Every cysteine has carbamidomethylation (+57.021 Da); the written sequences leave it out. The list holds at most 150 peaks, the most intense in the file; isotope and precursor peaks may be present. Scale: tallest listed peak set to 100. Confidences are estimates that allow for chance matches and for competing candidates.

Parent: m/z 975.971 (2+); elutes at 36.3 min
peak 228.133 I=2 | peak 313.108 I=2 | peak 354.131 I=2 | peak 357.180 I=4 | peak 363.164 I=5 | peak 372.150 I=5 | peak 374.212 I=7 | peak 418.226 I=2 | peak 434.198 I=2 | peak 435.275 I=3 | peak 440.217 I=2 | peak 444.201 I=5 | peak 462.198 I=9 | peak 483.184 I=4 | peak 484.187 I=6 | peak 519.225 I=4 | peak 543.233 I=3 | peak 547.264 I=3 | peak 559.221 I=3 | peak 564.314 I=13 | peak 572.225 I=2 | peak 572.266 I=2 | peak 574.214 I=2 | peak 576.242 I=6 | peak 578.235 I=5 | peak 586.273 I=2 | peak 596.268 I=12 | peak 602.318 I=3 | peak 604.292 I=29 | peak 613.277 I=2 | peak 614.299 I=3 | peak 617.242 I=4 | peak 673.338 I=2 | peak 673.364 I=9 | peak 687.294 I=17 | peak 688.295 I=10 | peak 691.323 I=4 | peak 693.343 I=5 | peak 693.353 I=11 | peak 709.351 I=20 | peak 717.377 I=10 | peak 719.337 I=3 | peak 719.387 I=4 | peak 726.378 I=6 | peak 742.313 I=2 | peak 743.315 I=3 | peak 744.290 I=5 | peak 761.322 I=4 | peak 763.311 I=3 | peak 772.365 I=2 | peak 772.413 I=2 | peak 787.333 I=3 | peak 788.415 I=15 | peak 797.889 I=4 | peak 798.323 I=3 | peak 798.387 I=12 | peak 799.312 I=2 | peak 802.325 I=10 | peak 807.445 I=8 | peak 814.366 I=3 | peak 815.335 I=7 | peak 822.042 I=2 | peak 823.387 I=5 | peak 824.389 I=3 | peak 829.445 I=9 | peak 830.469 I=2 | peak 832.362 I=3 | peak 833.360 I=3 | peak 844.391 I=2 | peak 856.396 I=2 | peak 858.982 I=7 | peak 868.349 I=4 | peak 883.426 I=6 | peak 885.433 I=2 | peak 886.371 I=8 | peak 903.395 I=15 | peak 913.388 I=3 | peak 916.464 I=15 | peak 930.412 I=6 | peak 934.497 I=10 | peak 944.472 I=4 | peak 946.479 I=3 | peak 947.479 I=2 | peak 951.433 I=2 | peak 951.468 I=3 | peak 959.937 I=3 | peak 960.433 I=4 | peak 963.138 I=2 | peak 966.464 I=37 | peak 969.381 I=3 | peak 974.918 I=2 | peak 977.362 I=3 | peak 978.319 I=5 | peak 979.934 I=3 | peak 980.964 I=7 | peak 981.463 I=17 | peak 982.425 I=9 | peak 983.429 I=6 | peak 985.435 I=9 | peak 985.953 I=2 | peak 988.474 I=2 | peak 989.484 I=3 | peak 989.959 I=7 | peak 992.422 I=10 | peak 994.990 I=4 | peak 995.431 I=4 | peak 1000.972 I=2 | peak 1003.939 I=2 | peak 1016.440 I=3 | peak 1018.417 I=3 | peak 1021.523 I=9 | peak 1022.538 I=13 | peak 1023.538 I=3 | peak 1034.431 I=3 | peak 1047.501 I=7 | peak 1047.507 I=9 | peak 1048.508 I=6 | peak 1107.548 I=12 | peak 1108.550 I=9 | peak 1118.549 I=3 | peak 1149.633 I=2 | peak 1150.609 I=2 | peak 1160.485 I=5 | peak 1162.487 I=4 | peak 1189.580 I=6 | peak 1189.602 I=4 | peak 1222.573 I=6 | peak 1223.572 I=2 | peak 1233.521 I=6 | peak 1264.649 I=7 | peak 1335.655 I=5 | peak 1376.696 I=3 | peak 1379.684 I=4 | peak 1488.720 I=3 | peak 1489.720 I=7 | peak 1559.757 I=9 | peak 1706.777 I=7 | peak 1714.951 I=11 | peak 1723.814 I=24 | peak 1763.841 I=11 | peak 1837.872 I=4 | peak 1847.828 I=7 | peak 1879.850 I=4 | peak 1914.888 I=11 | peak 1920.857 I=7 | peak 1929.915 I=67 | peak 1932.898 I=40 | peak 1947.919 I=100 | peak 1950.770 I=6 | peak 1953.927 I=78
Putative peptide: LNESQDDKSQIEEFIR
Estimated probability: 0.99
Runners-up: none in contention
Mods: none
Elemental formula: C82H131N23O32
Calculated monoisotopic mass: 1949.9330 Da
Explained intensity: 16%
Protein's organism: Caulobacter vibrioides
Precursor neutral mass: 1949.927 Da
Specificity: one end was not made by the enzyme
Order not shown by the fragments: Q10-I11, I15-R16
What each peak is: y_3 = 435.275 | y_4 = 564.314 | y_5 = 693.353 | y_7 = 934.497 | y_8 = 1021.523 | y_9 = 1149.633 | y_10 = 1264.649 | y_11 = 1379.684 | y_13^2 = 797.889 | y_14 = 1723.814 | y_15 = 1837.872 | b_2 = 228.133 | b_3 = 357.180 | b_4 = 444.201 | b_5 = 572.266 | b_6 = 687.294 | b_7 = 802.325 | b_8 = 930.412 | b_14^2 = 832.362 | y_6-18 = 788.415 | y_12-18 = 1489.720 | y_14-17 = 1706.777 | b_8-17 = 913.388 | b_14-18^2 = 823.387 | b_6 M+1 = 688.295

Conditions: The sample originates from Caulobacter vibrioides NA1000. Sample details: strain: NA1000; material: whole cells. Proteolytic enzyme: trypsin. Acquisition was done on timsTOF Pro.